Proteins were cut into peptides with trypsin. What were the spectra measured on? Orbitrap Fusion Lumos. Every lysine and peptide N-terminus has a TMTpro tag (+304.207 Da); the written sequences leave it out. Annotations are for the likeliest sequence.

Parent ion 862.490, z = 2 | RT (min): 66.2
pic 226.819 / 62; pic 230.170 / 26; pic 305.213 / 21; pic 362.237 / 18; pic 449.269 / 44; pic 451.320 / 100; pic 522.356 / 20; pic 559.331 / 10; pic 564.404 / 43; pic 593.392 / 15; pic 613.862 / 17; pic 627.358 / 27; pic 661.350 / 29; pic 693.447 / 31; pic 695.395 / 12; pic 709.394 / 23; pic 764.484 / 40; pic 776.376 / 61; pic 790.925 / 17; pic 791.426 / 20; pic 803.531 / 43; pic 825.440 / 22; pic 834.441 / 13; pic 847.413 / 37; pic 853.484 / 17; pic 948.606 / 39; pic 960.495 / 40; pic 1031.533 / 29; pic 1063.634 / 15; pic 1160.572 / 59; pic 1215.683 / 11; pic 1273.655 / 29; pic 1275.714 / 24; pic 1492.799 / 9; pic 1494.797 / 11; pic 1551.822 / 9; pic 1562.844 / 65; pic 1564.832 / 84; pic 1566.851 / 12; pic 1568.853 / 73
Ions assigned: 451.320 = y1, 564.404 = y2, 693.447 = y3, 764.484 = y4, 948.606 = y6, 1063.634 = y7, 1275.714 = y9, 362.237 = b1, 449.269 = b2, 661.350 = b4, 776.376 = b5, 847.413 = b6, 960.495 = b7, 1031.533 = b8, 1160.572 = b9, 1273.655 = b10, 853.484 = p-H2O^2, 305.213 = tag ion
Top candidate: GSPDDALAEIK (0.99)
Formula: C63[13C]14H128N14[15N]4O25 | Share of listed intensity explained: 53% | Bond coverage: 9 of 10 | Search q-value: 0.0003 | Residues whose order the peaks leave open: P3-D4